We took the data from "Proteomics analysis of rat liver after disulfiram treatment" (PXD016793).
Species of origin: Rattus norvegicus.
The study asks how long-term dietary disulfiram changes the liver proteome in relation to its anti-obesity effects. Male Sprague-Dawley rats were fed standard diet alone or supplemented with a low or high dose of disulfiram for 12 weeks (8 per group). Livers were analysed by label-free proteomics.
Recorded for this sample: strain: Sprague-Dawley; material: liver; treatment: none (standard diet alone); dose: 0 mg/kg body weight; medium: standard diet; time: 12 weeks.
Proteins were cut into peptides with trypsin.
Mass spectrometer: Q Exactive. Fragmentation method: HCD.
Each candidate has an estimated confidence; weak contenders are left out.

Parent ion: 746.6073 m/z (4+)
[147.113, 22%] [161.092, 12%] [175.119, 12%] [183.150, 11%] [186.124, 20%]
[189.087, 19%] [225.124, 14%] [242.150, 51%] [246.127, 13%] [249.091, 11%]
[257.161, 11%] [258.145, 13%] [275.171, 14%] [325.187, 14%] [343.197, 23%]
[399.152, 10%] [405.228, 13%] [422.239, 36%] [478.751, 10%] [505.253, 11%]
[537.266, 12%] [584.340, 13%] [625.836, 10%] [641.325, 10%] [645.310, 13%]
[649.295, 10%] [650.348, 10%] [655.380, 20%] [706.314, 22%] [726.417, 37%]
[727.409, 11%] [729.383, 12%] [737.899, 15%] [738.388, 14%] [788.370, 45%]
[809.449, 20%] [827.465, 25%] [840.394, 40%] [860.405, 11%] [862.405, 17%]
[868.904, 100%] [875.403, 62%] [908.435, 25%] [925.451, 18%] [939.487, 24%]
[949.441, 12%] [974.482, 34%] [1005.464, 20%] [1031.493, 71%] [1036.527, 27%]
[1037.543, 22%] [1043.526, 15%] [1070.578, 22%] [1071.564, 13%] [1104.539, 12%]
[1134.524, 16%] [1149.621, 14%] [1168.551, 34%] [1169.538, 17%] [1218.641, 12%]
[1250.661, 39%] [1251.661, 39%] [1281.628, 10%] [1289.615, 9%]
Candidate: TSGKPIAATM(ox)C(cam)IGPEGDLHGVSPGEC(cam)AVR
Certainty: 0.99
Modified residues: oxidation on M10, carbamidomethylation on C11 and carbamidomethylation on C26
Molecular formula: C123H203N37O43S3
Calculated monoisotopic mass: 2982.3998 Da
Error: +0.1 ppm
Stretches of unproven order: T1-S2, G3-I6, P14-D17, P23-E25, C26-V28
Annotated peaks:
[147.113, 22%] [unknown] [161.092, 12%] [a2] [175.119, 12%] [y1] [183.150, 11%] [unknown] [186.124, 20%] [internal GK]
[189.087, 19%] [b2] [225.124, 14%] [unknown] [242.150, 51%] [unknown] [246.127, 13%] [unknown] [249.091, 11%] [internal TM(ox)]
[257.161, 11%] [y2-17] [258.145, 13%] [unknown] [275.171, 14%] [unknown] [325.187, 14%] [unknown] [343.197, 23%] [unknown]
[399.152, 10%] [internal PEGD] [405.228, 13%] [b9-18^2] [422.239, 36%] [unknown] [478.751, 10%] [b10-18^2] [505.253, 11%] [y4]
[537.266, 12%] [unknown] [584.340, 13%] [b6] [625.836, 10%] [unknown] [641.325, 10%] [y12^2] [645.310, 13%] [unknown]
[649.295, 10%] [internal PEGDLH] [650.348, 10%] [unknown] [655.380, 20%] [b7] [706.314, 22%] [unknown] [726.417, 37%] [b8]
[727.409, 11%] [unknown] [729.383, 12%] [unknown] [737.899, 15%] [unknown] [738.388, 14%] [unknown] [788.370, 45%] [y7]
[809.449, 20%] [b9-18] [827.465, 25%] [b9] [840.394, 40%] [y16^2] [860.405, 11%] [y17-17^2] [862.405, 17%] [unknown]
[868.904, 100%] [y17^2] [875.403, 62%] [y8] [908.435, 25%] [b18^2] [925.451, 18%] [y18^2] [939.487, 24%] [unknown]
[949.441, 12%] [unknown] [974.482, 34%] [b10] [1005.464, 20%] [b20^2] [1031.493, 71%] [y10] [1036.527, 27%] [unknown]
[1037.543, 22%] [unknown] [1043.526, 15%] [unknown] [1070.578, 22%] [unknown] [1071.564, 13%] [unknown] [1104.539, 12%] [unknown]
[1134.524, 16%] [b11] [1149.621, 14%] [unknown] [1168.551, 34%] [y11] [1169.538, 17%] [unknown] [1218.641, 12%] [unknown]
[1250.661, 39%] [unknown] [1251.661, 39%] [unknown] [1281.628, 10%] [y12] [1289.615, 9%] [unknown]
Another precursor seems to contribute: LQTLKEELDFQK (2+, m/z 746.41): 147.113 [y1], 242.150 [b2], 275.171 [y2], 343.197 [b3], 422.239 [y3], 537.266 [y4], 650.348 [y5], 1036.527 [y8], 1070.578 [b9], 1149.621 [y9], 1250.661 [y10]